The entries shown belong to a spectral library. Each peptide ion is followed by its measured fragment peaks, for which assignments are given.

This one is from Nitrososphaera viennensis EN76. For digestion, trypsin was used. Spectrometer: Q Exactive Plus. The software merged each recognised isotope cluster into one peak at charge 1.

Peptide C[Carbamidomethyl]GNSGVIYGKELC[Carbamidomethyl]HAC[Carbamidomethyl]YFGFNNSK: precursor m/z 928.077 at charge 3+
[332.102 10000] <b3>
[2094.906 9908] <y17>
[1136.486 7878] <y9>
[666.319 5467] <y6>
[218.060 5356] <b2>
[558.197 5267] <b6-NH3>
[976.449 4550] <y8>
[462.228 4450] <y4>
[1104.490 3968] <y18^2>
[1105.008 3951]
[419.134 3612] <b4>
[510.236 2802] <b10-NH3^2>
[1278.641 2678]
[234.143 2656] <y2>
[348.187 2314] <y3>
[966.932 2301]
[1505.656 2091]
[1047.967 2071] <y17^2>
[1344.594 1925] <y11>
[389.124 1898]
[1755.719 1871]
[503.672 1856]
[748.864 1763]
[530.196 1565]
[331.160 1434] <y3-NH3>
[456.004 1431]
ID confidence: secure, 99%

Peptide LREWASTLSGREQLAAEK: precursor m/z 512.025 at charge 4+
[1088.570 10000] <y10>
[1201.655 4670] <y11>
[656.351 3430] <b5>
[585.312 2209] <b4>
[628.358 1926] <a5>
[557.319 1880] <a4>
[147.113 1785] <y1>
[1389.733 1688] <y13>
[826.419 1538] <b7-H2O>
[1001.538 1516] <y9>
[725.371 1500] <b6-H2O>
[844.431 1401] <b7>
[527.295 1394] <int. REQL>
[1302.705 1390] <y12>
[347.192 1342] <y3>
[258.145 1304] <y2-H2O>
[942.466 1017]
[187.144 988] <int. TL-CO>
[743.384 971] <b6>
[276.156 955] <y2>
[813.421 955]
[677.359 861]
[418.228 788] <y4>
[399.234 685] <b3>
[253.166 652] <b2-NH3>
[447.252 625]
[611.329 623]
[499.301 620]
[742.386 578]
[159.092 535] <W immonium>
[240.134 529]
[798.429 481]
[1336.690 459]
[238.155 417]
[416.260 374]
[168.081 352]
[800.403 330]
[671.344 302]
[816.436 291] <a7>
[715.385 282] <a6>
[143.081 250] <int. AA>
[1055.552 242]
[926.506 227] <y8-H2O>
[855.457 218]
[1284.695 217] <y12-H2O>
[451.909 201]
[404.708 200]
[213.101 173]
[171.077 159] <int. ST-H2O>
[161.092 158] <int. ST-CO>
[472.230 156] <int. REW>
[270.191 149] <b2>
[531.316 147] <y5>
[189.087 138] <int. ST>
[201.087 136] <int. AE>
[739.880 136]
[371.239 133] <a3>
[714.391 130]
[215.139 130] <int. TL>
[832.440 125]
[284.160 124]
[293.662 122]
[444.232 118]
[153.065 115]
ID confidence: secure, 99%